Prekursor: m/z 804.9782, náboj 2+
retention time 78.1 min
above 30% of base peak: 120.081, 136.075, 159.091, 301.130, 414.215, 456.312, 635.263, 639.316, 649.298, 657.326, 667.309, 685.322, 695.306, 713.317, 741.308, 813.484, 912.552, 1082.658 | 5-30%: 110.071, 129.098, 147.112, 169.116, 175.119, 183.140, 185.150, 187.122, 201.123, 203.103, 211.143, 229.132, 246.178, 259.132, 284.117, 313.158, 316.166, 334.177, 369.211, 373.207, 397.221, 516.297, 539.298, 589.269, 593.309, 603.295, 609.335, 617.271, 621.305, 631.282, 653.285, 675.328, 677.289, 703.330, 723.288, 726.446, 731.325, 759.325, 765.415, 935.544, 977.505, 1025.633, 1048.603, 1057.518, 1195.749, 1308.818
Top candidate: WNLLGIVSAAQPIVK [secure]
Modified residues: none
Theoretical neutral mass: 1607.9399 Da
Error: +1.2 ppm
Bonds covered: 10 of 14
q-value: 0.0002
Observed mass: 1607.942 Da
Peak assignments: b_2 301.130, y_11 1082.658, y_4 456.312, y_9 912.552, W immonium 159.091, b_3 414.215, y_8 813.484, y_12 1195.749, y_1 147.112, y_10 1025.633, y_7 726.446, y_2 246.178, y_13 1308.818

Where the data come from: The digestion used trypsin.